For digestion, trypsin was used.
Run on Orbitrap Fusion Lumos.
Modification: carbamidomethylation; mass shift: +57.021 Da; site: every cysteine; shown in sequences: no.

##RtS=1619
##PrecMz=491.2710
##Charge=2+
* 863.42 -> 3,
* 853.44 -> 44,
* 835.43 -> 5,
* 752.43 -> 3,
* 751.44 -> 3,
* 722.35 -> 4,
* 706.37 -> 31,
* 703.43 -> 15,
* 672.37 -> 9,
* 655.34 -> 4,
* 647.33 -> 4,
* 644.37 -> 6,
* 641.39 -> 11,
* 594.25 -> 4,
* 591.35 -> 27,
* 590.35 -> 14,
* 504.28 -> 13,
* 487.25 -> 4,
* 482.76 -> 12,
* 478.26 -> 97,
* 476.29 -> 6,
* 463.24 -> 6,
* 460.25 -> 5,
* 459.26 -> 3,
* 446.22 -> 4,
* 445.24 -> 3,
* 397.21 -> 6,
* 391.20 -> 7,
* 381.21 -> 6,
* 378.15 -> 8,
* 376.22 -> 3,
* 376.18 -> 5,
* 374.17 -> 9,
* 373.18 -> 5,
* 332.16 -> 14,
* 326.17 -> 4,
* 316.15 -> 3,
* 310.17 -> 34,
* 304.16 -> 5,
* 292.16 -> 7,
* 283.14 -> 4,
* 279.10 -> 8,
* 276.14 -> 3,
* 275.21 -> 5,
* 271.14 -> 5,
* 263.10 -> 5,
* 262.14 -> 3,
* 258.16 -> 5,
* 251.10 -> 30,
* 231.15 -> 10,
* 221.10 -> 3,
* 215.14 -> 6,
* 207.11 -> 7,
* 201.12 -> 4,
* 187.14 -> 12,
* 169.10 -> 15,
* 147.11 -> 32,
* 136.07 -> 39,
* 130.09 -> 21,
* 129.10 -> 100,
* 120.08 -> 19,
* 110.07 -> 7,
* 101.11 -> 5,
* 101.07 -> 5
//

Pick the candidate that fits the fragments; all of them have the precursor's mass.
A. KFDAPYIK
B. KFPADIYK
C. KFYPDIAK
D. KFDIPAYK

D.

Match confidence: 99%
Peak annotations: a1 (101.11), Imm-F (120.08), y1-H2O (129.10), y1-NH3 (130.09), Imm-Y (136.07), y1 (147.11), internal PA (169.10), b2-H2O (258.16), internal FD (263.10), b5-H2O++ (292.16), y2 (310.17), internal DIP (326.17), internal PAY (332.16), b3-H2O (373.18), b3-NH3 (374.17), internal FDI (376.18), y3 (381.21), b3 (391.20), internal DIPA (397.21), internal IPAY (445.24), y4-H2O (460.25), a4 (476.29), y4 (478.26), precursor-NH3++ (482.76), b4-NH3 (487.25), b4 (504.28), y5 (591.35), a6 (644.37), b6-NH3 (655.34), b6 (672.37), y6 (706.37), b7 (835.43), y7 (853.44)